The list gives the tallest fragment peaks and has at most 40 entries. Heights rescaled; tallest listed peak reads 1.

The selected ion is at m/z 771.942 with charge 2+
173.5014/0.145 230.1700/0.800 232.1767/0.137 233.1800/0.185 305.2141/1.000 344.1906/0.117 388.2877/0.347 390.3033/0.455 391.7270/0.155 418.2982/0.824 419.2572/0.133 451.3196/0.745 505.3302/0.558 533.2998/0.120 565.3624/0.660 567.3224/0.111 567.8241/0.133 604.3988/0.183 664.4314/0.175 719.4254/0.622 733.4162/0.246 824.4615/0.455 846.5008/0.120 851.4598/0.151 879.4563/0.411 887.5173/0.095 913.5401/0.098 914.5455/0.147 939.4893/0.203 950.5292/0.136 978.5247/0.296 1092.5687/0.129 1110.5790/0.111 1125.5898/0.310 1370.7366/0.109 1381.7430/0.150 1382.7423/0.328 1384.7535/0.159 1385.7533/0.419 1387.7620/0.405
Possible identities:
1. [+304.2071]-LSVDC[+57.0215]VNK[+304.2071] - 99%
Mods: a TMTpro tag on the N-terminus, carbamidomethylation on C5 and a TMTpro tag on K8 | Elemental formula: C54[13C]14H117N13[15N]4O20S | Theoretical neutral mass: 1541.8733 Da | Bonds covered: 7 of 7 | Residues the ladder does not order: none
Annotation: whole tag = 305.21 | a1 = 390.30 | b1 = 418.30 | y1 = 451.32 | b2 = 505.33 | y2 = 565.36 | b3 = 604.40 | y3 = 664.43 | b4 = 719.43 | y4 = 824.46 | a5 = 851.46 | b5 = 879.46 | y5 = 939.49 | a6 = 950.53 | b6 = 978.52 | b7 = 1092.57 | y7 = 1125.59

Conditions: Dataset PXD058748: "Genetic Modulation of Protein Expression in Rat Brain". The analysed material came from Rattus norvegicus. Sample conditions: material: whole brain. The enzyme used for digestion was trypsin. Acquired on Orbitrap Fusion with HCD.